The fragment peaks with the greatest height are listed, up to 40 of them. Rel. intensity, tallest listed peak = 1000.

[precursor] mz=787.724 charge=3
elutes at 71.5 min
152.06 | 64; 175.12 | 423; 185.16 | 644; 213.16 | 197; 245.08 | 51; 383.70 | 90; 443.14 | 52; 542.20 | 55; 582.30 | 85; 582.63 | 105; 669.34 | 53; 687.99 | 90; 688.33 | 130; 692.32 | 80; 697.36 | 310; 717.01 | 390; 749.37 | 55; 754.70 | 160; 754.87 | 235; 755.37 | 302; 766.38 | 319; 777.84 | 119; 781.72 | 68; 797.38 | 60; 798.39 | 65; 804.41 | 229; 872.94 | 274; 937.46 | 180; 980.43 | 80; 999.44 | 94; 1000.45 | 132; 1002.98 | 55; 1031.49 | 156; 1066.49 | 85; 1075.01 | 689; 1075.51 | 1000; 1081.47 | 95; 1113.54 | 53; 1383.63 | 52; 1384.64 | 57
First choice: VISGMEHVDAITRGEPPANPDR
How sure: 0.99
Other possibilities: none found
Elemental formula: C99H161N31O34S
Bonds covered: 12 of 21
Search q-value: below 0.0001
Protein: Peptidyl-prolyl cis-trans isomerase (SPO2234, Q5LR95)
Location: 137-158
Protein's organism: Ruegeria pomeroyi
Peak assignments: 175.12 y1+ | 669.34 y6+ | 766.38 y7+ | 383.70 y7++ | 697.36 y13++ | 754.87 y14++ | 804.41 y15++ | 872.94 y16++ | 937.46 y17++ | 1002.98 y18++ | 1031.49 y19++ | 687.99 y19+++ | 1075.01 y20++ | 717.01 y20+++ | 754.70 y21+++ | 213.16 b2+ | 798.39 b15++ | 1066.49 y20-NH3++ | 185.16 a2+ | 781.72 p-H2O+++ | 688.33 y19+++ iso1 | 755.37 y14++ iso1 | 1075.51 y20++ iso1

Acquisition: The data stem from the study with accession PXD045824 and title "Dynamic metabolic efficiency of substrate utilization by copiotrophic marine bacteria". Species in the dataset: Alteromonas macleodii and Ruegeria pomeroyi DSS-3. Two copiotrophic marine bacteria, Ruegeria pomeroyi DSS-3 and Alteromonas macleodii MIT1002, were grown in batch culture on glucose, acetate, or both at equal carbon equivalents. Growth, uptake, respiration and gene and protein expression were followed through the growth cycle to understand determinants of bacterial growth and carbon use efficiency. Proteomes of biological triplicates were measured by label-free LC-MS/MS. Enzymatic digestion was performed using trypsin. Note that the instrument was Orbitrap Fusion.